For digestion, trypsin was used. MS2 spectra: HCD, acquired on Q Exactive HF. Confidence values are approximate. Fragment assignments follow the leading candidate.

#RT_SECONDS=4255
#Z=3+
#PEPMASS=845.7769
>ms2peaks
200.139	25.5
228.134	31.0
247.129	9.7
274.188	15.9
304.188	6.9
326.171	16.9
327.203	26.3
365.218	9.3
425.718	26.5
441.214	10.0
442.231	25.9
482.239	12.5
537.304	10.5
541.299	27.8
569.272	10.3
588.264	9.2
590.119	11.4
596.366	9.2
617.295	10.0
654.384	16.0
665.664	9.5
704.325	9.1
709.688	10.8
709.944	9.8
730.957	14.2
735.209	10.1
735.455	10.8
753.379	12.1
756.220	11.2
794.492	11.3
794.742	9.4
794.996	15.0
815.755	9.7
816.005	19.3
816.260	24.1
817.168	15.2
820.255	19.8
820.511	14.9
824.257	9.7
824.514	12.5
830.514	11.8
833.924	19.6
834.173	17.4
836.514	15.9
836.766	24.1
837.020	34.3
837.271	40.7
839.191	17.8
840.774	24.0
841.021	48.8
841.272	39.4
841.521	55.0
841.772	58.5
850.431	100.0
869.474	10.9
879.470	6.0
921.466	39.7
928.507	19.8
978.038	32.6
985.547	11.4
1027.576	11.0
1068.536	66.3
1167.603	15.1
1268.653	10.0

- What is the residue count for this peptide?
  Peptide length = 24 residues.

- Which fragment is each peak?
  850.431  y8
1068.536  y10
921.466  y9
228.134  b2
541.299  b5
425.718  y8^2
327.203  b3
442.231  b4
200.139  a2
833.924  y16^2
654.384  b6
1167.603  y11
753.379  y7
869.474  b8
537.304  y5
1268.653  y12
365.218  y3

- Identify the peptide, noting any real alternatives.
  {"NLVDVLQSPGPFTVFAPTDTAFAK": "99%"}

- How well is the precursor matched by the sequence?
  The mass error is +1.3 ppm, as the calculated m/z is 845.7758.

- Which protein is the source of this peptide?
  Uncharacterized protein sll1735 (sll1735, P73392), residues 25 to 48.

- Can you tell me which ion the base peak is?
  The ion y8 gives the peak at m/z 850.431; it corresponds to the last 8 residues (PTDTAFAK), charge 1+.